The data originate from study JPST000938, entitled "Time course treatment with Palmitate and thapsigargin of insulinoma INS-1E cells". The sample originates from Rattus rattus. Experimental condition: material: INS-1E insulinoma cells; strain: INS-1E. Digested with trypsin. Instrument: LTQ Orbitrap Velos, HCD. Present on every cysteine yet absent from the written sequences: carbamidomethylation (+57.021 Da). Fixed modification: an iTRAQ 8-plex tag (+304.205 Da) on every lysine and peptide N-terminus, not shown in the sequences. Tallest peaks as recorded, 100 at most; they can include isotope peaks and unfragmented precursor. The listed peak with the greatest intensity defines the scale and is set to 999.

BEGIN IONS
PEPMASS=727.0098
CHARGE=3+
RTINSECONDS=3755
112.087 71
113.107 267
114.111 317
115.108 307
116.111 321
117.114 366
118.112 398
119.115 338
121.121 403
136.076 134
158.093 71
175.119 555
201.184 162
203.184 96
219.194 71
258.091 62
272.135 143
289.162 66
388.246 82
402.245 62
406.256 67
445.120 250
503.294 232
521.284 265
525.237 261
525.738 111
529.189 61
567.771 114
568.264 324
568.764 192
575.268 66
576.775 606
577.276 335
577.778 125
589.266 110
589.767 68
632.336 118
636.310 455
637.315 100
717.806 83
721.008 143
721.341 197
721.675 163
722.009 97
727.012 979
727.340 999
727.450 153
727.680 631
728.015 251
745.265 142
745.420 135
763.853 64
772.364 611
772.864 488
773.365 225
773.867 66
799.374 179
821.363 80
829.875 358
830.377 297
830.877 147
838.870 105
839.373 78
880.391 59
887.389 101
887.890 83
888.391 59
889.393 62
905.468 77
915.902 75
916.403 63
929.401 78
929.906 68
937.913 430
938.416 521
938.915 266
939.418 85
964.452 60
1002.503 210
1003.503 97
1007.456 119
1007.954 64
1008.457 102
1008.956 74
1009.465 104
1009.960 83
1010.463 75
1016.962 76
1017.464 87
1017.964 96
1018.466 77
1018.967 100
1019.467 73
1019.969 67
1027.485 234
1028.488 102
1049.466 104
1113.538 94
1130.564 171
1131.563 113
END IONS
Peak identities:
| m/z | ion |
|---|---|
| 112.087 | immonium R-NH3 |
| 113.107 | tag reporter |
| 114.111 | tag reporter |
| 115.108 | tag reporter |
| 116.111 | tag reporter |
| 117.114 | tag reporter |
| 118.112 | tag reporter |
| 119.115 | tag reporter |
| 121.121 | tag reporter |
| 136.076 | immonium Y |
| 158.093 | y1-NH3 |
| 175.119 | y1 |
| 258.091 | int(PC) |
| 272.135 | y2-NH3 |
| 289.162 | y2 |
| 402.245 | y3 |
| 406.256 | b1 |
| 503.294 | y4 |
| 521.284 | b2 |
| 529.189 | int(DYLD(na)) |
| 632.336 | y5 |
| 636.310 | b3 |
| 637.315 | b3 13C |
| 721.008 | precursor-H2O+++ |
| 721.341 | precursor-H2O+++ 13C |
| 721.675 | precursor-H2O+++ 13C2 |
| 722.009 | precursor-H2O+++ 13C3 |
| 727.012 | precursor+++ |
| 727.340 | precursor+++ 13C |
| 727.680 | precursor+++ 13C2 |
| 728.015 | precursor+++ 13C3 |
| 745.420 | y6 |
| 763.853 | y12-NH3++ |
| 772.364 | y12++ |
| 772.864 | y12++ 13C |
| 773.365 | y12++ 13C2 |
| 773.867 | y12++ 13C3 |
| 799.374 | b4 |
| 821.363 | y13-NH3++ |
| 829.875 | y13++ |
| 830.377 | y13++ 13C |
| 830.877 | y13++ 13C2 |
| 887.389 | y14++ |
| 887.890 | y14++ 13C |
| 888.391 | y14++ 13C2 |
| 1002.503 | y8 |
| 1003.503 | y8 13C |
| 1049.466 | b6 |
| 1113.538 | y9-NH3 |
| 1130.564 | y9 |
| 1131.563 | y9 13C |
Suggested sequence: TDDYLDQPCLETINR plus a sodium ion in place of a proton (+21.982 Da), site not determined
Confidence: fairly high
Protein match: Rab GDP dissociation inhibitor alpha (Gdi1, P50398)